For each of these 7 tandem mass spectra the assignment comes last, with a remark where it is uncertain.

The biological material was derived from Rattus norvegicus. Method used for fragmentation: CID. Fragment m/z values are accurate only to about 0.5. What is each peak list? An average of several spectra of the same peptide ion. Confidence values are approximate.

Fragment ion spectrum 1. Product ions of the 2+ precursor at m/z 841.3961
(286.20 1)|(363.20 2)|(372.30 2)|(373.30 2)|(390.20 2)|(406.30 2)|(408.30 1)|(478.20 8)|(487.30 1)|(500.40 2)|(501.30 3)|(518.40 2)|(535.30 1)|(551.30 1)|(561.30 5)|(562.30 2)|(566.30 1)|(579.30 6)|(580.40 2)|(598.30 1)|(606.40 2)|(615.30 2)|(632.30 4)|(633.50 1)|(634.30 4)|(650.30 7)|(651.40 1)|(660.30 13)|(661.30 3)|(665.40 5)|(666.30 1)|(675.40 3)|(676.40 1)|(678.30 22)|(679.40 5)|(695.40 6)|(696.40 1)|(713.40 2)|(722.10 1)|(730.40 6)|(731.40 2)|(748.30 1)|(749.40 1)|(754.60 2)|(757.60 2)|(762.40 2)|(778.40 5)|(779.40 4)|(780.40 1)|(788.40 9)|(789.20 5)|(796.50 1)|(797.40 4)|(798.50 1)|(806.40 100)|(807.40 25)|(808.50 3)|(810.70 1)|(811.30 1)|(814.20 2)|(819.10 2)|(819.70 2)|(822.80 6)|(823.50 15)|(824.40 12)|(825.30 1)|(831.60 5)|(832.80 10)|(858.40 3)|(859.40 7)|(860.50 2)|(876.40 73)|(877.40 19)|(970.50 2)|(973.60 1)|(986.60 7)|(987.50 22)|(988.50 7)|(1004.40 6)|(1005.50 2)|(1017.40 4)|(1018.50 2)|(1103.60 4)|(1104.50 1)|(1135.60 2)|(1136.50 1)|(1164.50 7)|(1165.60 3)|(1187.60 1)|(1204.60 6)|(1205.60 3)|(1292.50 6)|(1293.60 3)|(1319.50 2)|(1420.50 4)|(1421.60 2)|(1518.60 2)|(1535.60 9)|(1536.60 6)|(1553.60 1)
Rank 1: GFGTDEAQIIDCLGSR (confidence 0.40) / GFGTDEQAIIDCLGSR (confidence 0.35) / other (confidence 0.25)
These differ by one swap of neighbours.
Fragment assignments, assuming the first: 806.40 (b(8)) | 876.40 (y(8)) | 807.40 (b(8) M+1) | 987.50 (y(9)-NH3) | 678.30 (b(7)) | 877.40 (y(8) M+1) | 660.30 (b(7)-H2O) | 788.40 (b(8)-H2O) | 478.20 (b(5)) | 988.50 (y(9)-NH3 M+1) | 859.40 (y(8)-NH3) | 986.60 (y(9)-H2O) | 1204.60 (y(11)) | 579.30 (a(6)) | 730.40 (y(14)-H2O++) | 778.40 (a(8)) | 679.40 (b(7) M+1) | 632.30 (y(6)-H2O) | 858.40 (y(8)-H2O) | 1205.60 (y(11) M+1) | 363.20 (b(4)) | 860.50 (y(8)-NH3 M+1)

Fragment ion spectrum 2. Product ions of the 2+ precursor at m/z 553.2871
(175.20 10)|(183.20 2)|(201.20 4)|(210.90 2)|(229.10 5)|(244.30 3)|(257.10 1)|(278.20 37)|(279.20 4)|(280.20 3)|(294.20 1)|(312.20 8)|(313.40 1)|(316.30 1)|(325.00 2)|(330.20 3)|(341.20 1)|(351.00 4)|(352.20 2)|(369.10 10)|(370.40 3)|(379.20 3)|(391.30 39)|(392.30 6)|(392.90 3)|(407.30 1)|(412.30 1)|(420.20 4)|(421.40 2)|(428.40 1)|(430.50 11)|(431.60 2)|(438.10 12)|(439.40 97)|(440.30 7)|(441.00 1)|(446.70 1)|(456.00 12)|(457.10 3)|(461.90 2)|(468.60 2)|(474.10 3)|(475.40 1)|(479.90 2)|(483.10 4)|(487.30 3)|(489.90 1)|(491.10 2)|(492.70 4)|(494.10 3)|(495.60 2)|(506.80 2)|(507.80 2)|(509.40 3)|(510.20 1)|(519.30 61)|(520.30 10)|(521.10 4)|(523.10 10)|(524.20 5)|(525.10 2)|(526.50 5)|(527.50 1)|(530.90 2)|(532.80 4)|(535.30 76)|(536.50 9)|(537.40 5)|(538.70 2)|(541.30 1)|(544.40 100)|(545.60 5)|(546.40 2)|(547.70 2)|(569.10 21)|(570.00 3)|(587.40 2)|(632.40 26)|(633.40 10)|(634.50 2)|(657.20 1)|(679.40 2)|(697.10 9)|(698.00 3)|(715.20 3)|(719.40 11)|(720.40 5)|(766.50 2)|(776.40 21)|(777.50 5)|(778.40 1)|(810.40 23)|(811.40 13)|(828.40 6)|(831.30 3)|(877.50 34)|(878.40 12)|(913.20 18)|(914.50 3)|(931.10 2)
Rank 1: EVTGSIQLCR (confidence 0.99)
Molecular formula: C45H80N14O16S | Bonds covered: 8 of 9 | Protein: Sarcoplasmic/endoplasmic reticulum calcium ATPase 1 (Atp2a1, Q64578) | Order not fixed by the main ion series: E1-V2
Fragment assignments: 544.40 (p-H2O++) | 439.40 (y(8)++) | 519.30 (y(4)) | 391.30 (y(3)) | 278.20 (y(2)) | 877.50 (y(8)) | 632.40 (y(5)) | 810.40 (b(8)-H2O) | 776.40 (y(7)) | 811.40 (b(8)-H2O M+1) | 878.40 (y(8) M+1) | 719.40 (y(6)) | 430.50 (y(8)-H2O++) | 520.30 (y(4) M+1) | 369.10 (b(4)-H2O) | 633.40 (y(5) M+1) | 175.20 (y(1)) | 312.20 (b(3)-H2O) | 392.30 (y(3) M+1) | 828.40 (b(8)) | 720.40 (y(6) M+1) | 777.50 (y(7) M+1) | 229.10 (b(2)) | 201.20 (a(2)) | 330.20 (b(3)) | 914.50 (b(9)-NH3) | 587.40 (b(6))

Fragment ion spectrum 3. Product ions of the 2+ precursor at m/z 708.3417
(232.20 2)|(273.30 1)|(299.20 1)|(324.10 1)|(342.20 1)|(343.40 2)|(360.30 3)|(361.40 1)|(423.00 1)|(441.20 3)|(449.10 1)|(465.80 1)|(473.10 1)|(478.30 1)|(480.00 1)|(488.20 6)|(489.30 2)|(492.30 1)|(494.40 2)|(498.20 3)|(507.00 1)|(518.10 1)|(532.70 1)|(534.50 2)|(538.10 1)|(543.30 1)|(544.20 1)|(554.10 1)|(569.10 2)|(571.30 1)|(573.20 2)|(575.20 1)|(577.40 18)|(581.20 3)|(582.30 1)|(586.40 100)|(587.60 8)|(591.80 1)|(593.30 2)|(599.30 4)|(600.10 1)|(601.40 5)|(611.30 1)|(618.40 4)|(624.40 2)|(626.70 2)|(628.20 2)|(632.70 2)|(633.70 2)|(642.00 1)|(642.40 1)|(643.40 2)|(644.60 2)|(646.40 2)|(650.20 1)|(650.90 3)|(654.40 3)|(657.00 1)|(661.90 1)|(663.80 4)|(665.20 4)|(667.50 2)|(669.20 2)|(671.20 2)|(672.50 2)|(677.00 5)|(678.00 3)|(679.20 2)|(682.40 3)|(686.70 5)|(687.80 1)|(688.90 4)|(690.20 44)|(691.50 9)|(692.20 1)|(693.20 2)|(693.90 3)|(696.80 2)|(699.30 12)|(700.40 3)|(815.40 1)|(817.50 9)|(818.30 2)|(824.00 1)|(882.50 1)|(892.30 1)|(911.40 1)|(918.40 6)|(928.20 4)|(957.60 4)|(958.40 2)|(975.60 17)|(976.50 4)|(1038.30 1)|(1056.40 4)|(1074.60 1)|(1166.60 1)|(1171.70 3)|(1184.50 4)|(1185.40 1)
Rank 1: DEPVGTTDLQQGR (confidence 0.99)
Molecular formula: C57H94N18O24 | Bonds covered: 8 of 12 | Protein: Myosin light chain kinase 3 (Mylk3, E9PT87) | Order not fixed by the main ion series: P3-V4, T7-D8, L9-Q10, G12-R13
Fragment assignments: 586.40 (y(11)++) | 577.40 (y(11)-H2O++) | 975.60 (y(9)) | 817.50 (y(7)) | 918.40 (y(8)) | 601.40 (y(5)) | 976.50 (y(9) M+1) | 957.60 (y(9)-H2O) | 599.30 (b(6)) | 1184.50 (b(11)) | 1171.70 (y(11)) | 360.30 (y(3)) | 498.20 (b(5)) | 441.20 (b(4)) | 682.40 (b(7)-H2O) | 581.20 (b(6)-H2O) | 650.90 (y(12)++) | 232.20 (y(2)) | 958.40 (y(9)-H2O M+1) | 1185.40 (b(11) M+1) | 582.30 (b(6)-H2O M+1)

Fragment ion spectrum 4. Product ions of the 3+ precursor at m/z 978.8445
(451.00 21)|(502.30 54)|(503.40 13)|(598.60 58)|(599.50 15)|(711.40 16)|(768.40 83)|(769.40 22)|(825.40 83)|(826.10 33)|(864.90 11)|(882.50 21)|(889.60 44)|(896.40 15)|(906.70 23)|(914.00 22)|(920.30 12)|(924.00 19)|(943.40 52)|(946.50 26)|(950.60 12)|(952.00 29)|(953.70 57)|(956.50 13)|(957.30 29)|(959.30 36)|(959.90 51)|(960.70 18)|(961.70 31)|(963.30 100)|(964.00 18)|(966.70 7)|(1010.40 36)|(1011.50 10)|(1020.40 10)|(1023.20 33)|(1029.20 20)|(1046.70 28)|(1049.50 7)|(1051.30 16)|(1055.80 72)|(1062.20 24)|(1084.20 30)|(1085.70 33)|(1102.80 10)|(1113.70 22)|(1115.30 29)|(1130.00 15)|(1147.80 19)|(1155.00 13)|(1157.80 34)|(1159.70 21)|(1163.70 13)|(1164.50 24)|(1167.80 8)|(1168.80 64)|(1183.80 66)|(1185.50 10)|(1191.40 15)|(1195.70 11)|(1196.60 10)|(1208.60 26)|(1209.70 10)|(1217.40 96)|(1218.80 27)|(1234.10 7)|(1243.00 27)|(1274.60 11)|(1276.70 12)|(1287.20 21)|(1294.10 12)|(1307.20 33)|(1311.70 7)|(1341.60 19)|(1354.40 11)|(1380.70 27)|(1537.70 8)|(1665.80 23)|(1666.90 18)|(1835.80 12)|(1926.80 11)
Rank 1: GALFLPPGEGPFPGVIDLFGGAGGLFEFR (confidence 0.90)
Molecular formula: C142H204N32O36 | Bonds covered: 15 of 28 | Protein: Bile acid-CoA:amino acid N-acyltransferase (Baat, Q63276) | Order not fixed by the main ion series: G1-L5, P7-E9, G10-F12, P13-L18
Fragment assignments: 963.30 (b(19)++) | 1217.40 (y(24)++) | 825.40 (y(7)) | 768.40 (y(6)) | 1055.80 (b(22)++) | 1183.80 (b(12)) | 1168.80 (y(23)++) | 598.60 (y(4)) | 953.70 (y(9)) | 502.30 (b(5)) | 889.60 (b(18)++) | 1010.40 (y(10)) | 1157.80 (y(11)) | 1307.20 (b(27)++) | 1084.20 (b(23)++) | 1046.70 (b(22)-H2O++) | 1243.00 (b(26)++) | 1380.70 (b(28)++) | 769.40 (y(6) M+1) | 882.50 (b(9)) | 711.40 (y(5)) | 896.40 (y(8)) | 503.40 (b(5) M+1) | 1011.50 (y(10) M+1) | 1020.40 (b(21)++)

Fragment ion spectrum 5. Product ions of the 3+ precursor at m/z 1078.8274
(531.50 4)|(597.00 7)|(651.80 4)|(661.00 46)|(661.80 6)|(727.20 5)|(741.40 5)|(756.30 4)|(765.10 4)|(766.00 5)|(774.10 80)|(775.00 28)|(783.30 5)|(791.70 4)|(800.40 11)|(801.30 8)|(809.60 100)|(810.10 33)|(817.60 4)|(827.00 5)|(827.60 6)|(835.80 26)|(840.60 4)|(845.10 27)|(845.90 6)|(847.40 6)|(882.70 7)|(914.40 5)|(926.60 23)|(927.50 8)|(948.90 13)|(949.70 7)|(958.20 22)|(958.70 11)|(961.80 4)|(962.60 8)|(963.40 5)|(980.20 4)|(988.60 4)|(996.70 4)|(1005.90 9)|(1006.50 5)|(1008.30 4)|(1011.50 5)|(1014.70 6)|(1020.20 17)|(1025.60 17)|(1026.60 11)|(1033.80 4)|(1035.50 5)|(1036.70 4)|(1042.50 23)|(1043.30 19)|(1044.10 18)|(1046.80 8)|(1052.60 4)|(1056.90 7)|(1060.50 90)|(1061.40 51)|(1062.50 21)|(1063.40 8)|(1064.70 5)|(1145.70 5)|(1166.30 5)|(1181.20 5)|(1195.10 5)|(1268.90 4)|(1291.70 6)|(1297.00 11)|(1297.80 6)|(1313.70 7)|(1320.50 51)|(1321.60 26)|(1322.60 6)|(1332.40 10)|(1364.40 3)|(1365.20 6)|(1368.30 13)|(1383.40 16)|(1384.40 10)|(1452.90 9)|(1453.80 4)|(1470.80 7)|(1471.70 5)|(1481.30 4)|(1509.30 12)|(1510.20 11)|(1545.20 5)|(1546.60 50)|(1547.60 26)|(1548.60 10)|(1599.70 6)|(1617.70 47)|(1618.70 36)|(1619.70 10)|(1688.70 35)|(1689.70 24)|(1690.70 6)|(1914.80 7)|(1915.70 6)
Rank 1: ASDGGLAAGSSAMHVASFAPEPC[+57.0215]TDNSDSLIAK (confidence 0.99)
Molecular formula: C134H212N38O51S2 | Bonds covered: 14 of 32 | Protein: A-kinase anchor protein 8 (Akap8, Q63014) | Order not fixed by the main ion series: A1-D3, G4-A7, G9-S11, M13-H14, S17-F18, P20-E21, C23-D25, N26-I31, A32-K33
Fragment assignments: 809.60 (b(18)++) | 774.10 (y(14)++) | 1320.50 (y(12)) | 1546.60 (y(14)) | 1617.70 (y(15) or b(18)) | 661.00 (y(12)++) | 1688.70 (b(19)) | 845.10 (b(19)++) | 1547.60 (y(14) M+1) | 1321.60 (y(12) M+1) | 835.80 (b(19)-H2O++) | 1689.70 (b(19) M+1) | 926.60 (y(17)++) | 958.20 (b(21)++) | 948.90 (b(21)-H2O++) | 1509.30 (b(31)++) | 1297.00 (y(25)++) | 1332.40 (y(26)++) | 1452.90 (y(29)++ or b(30)++) | 1914.80 (b(21)) | 847.40 (y(8)) | 1915.70 (b(21) M+1) | 1145.70 (y(21)++) | 1181.20 (y(22)++) | 1006.50 (b(22)++) | 1011.50 (y(19)++) | 1481.30 (y(30)++) | 961.80 (y(18)++)

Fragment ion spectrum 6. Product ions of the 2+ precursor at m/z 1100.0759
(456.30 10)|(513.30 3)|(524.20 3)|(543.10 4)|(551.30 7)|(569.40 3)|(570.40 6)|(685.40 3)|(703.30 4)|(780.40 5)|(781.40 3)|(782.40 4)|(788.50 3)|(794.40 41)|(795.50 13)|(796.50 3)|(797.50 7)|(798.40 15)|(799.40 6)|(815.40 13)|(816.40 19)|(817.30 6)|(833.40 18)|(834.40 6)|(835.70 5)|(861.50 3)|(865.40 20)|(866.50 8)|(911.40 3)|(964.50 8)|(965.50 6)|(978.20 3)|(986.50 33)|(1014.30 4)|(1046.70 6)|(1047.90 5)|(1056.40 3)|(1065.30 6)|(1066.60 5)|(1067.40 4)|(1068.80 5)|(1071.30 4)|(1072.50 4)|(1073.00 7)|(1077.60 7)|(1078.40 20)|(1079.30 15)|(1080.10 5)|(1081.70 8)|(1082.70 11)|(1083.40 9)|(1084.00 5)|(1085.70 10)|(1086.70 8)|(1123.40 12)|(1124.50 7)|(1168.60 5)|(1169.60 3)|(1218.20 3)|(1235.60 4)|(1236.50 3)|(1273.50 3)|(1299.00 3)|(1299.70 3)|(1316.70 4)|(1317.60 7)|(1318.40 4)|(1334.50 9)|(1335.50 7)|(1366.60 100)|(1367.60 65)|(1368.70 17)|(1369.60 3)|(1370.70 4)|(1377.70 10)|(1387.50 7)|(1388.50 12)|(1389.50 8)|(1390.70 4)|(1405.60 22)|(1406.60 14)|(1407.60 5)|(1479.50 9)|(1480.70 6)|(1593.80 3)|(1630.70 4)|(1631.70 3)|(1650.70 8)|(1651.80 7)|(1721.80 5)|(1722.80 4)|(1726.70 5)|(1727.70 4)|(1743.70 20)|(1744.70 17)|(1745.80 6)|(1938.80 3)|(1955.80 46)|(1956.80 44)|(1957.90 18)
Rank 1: FGSSVAGNIPTGFVAPQIPDPK (confidence 0.99)
Molecular formula: C101H155N25O30 | Bonds covered: 12 of 21 | Protein: Sulfate anion transporter 1 (Slc26a1, P45380) | Order not fixed by the main ion series: F1-V5, P10-T11, G12-F13, P16-Q17, P19-D20, P21-K22
Fragment assignments: 1366.60 (y(13)) | 1367.60 (y(13) M+1) | 1955.80 (b(20)) | 1956.80 (b(20) M+1) | 794.40 (y(7)) | 1405.60 (b(15)) | 865.40 (y(8)) | 1743.70 (b(18)) | 816.40 (b(9)-NH3) | 833.40 (b(9)) | 1744.70 (b(18) M+1) | 1406.60 (b(15) M+1) | 795.50 (y(7) M+1) | 815.40 (b(9)-H2O) | 1388.50 (b(15)-NH3) | 1377.70 (a(15)) | 456.30 (y(4)) | 1479.50 (y(14)) | 1334.50 (b(14)) | 1650.70 (y(16)) | 866.50 (y(8) M+1) | 1389.50 (b(15)-NH3 M+1) | 964.50 (y(9)) | 1317.60 (b(14)-NH3) | 797.50 (y(15)++) | 1335.50 (b(14) M+1) | 551.30 (y(5)-H2O) | 1387.50 (b(15)-H2O) | 1651.80 (y(16) M+1) | 1480.70 (y(14) M+1) | 817.30 (b(9)-NH3 M+1) | 834.40 (b(9) M+1) | 1726.70 (b(18)-NH3) | 1721.80 (y(17)) | 1168.60 (y(11)) | 1630.70 (b(17)) | 1722.80 (y(17) M+1) | 703.30 (b(8)-NH3) | 1235.60 (b(13)) | 1316.70 (b(14)-H2O) | 1318.40 (b(14)-NH3 M+1) | 1014.30 (b(11)-NH3) | 1071.30 (b(12)-NH3) | 1727.70 (b(18)-NH3 M+1) | 1236.50 (b(13) M+1) | 1593.80 (y(15)) | 1169.60 (y(11) M+1) | 1631.70 (b(17) M+1) | 569.40 (y(5)) | 861.50 (y(17)++) | 1938.80 (b(20)-NH3)

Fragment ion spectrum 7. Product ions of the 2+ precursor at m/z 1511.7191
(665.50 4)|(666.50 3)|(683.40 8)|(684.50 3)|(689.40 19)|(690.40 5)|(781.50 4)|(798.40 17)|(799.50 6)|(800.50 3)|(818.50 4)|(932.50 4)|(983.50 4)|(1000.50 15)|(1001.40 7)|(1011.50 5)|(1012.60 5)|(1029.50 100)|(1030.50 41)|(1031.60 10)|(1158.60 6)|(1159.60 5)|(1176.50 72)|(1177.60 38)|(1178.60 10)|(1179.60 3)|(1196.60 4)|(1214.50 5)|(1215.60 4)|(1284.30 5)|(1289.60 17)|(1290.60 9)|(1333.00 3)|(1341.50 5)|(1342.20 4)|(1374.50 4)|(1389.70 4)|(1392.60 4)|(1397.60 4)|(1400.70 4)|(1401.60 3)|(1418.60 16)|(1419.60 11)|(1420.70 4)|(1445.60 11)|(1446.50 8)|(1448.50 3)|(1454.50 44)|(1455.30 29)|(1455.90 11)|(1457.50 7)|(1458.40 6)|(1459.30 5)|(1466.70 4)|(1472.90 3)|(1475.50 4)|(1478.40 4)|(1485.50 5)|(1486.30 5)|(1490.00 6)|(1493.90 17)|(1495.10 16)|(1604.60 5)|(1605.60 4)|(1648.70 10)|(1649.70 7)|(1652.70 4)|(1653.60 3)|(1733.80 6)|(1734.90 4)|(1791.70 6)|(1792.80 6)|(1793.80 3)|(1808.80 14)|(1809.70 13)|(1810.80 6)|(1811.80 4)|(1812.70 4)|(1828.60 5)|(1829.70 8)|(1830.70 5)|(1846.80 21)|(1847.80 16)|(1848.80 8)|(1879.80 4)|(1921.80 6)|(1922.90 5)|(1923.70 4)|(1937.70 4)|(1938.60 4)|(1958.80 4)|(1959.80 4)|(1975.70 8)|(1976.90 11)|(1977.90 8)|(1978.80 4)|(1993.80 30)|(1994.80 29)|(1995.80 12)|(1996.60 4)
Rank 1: DLLNKVDSDTLC[+57.0215]TEEIFPNEGAGTDLR (confidence 0.99)
Molecular formula: C127H204N34O49S | Bonds covered: 15 of 26 | Protein: NADH-ubiquinone oxidoreductase 75 kDa subunit, mitochondrial (Ndufs1, Q66HF1) | Order not fixed by the main ion series: L3-V6, S8-D9, T13-E14, G21-R27
Fragment assignments: 1029.50 (y(10)) | 1176.50 (y(11)) | 1454.50 (y(26)++) | 1030.50 (y(10) M+1) | 1177.60 (y(11) M+1) | 1993.80 (b(17)) | 1994.80 (b(17) M+1) | 1846.80 (b(16)) | 689.40 (y(7)) | 798.40 (b(7)) | 1289.60 (y(12)) | 1418.60 (y(13)) | 1847.80 (b(16) M+1) | 1000.50 (b(9)) | 1808.80 (y(16)) | 1809.70 (y(16) M+1) | 1976.90 (b(17)-NH3) | 1419.60 (y(13) M+1) | 1648.70 (y(15)) | 1290.60 (y(12) M+1) | 683.40 (b(6)) | 1977.90 (b(17)-NH3 M+1) | 1649.70 (y(15) M+1) | 1001.40 (b(9) M+1) | 1733.80 (b(15)) | 799.50 (b(7) M+1) | 1791.70 (y(16)-NH3) | 1921.80 (y(17)) | 1792.80 (y(16)-NH3 M+1) | 1011.50 (y(10)-H2O) | 1922.90 (y(17) M+1) | 1214.50 (b(11)) | 690.40 (y(7) M+1) | 1397.60 (y(25)++) | 932.50 (y(9)) | 818.50 (y(8)) | 1400.70 (y(13)-H2O) | 1196.60 (b(11)-H2O) | 1215.60 (b(11) M+1) | 1734.90 (b(15) M+1) | 665.50 (b(6)-H2O) | 983.50 (b(9)-NH3) | 781.50 (b(7)-NH3) | 684.50 (b(6) M+1)